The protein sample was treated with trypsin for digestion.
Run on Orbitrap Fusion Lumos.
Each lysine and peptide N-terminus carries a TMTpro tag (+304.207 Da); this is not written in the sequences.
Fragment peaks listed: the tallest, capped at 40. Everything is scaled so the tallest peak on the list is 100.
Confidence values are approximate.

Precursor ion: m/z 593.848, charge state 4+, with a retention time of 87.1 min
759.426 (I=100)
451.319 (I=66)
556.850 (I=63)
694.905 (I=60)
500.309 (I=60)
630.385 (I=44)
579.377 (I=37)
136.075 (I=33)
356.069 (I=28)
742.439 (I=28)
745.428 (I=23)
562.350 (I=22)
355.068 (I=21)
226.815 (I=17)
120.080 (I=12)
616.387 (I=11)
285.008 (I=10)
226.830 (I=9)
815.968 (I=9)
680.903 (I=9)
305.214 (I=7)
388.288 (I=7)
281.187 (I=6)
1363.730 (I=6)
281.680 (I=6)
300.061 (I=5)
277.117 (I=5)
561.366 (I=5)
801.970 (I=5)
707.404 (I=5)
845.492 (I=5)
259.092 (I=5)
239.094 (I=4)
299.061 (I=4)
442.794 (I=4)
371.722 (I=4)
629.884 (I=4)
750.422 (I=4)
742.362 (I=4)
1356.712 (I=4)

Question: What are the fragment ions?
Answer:
451.319  y(1)+ +K
579.377  y(2)+ +Q
742.439  y(3)+ +Y
371.722  y(3)++
442.794  b(2)++ +FK
500.309  b(3)++ +D
556.850  b(4)++ +I
630.385  b(5)++ +F
694.905  b(6)++ +E
759.426  b(7)++ +E
815.968  b(8)++ +I
561.366  y(2)-H2O+
562.350  y(2)-NH3+
281.680  y(2)-NH3++
750.422  b(7)-H2O++
259.092  int. EE
277.117  int. FE
120.080  Imm-F
136.075  Imm-Y
305.214  whole tag

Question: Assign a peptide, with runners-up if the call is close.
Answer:
- FKDIFEEIYQK, probability 99%

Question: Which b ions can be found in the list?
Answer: b2, b3, b4, b5, b6, b7 and b8.